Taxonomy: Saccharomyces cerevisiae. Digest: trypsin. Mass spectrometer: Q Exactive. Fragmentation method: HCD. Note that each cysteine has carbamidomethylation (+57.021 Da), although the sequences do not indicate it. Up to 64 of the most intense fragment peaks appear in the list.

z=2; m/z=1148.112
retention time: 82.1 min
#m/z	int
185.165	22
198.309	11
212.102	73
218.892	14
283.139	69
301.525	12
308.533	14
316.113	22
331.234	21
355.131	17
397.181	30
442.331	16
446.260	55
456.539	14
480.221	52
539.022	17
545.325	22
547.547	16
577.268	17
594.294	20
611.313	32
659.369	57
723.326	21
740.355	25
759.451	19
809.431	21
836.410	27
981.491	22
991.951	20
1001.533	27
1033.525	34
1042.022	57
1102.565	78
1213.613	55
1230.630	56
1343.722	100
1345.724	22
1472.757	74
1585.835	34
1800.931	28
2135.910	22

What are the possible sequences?
IVPNANTLELQTNEVNVDAIK (confidence 99%)

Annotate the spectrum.
185.165 [a2] | 212.102 [int(PN)] | 283.139 [int(PNA)] | 331.234 [y3] | 397.181 [int(PNAN)] | 446.260 [y4] | 545.325 [y5] | 611.313 [int(PNANTL)] | 659.369 [y6] | 1001.533 [y9] | 1033.525 [y19-NH3++] | 1042.022 [y19++] | 1102.565 [y10] | 1213.613 [y11-NH3] | 1230.630 [y11] | 1343.722 [y12] | 1472.757 [y13] | 1585.835 [y14] | 1800.931 [y16]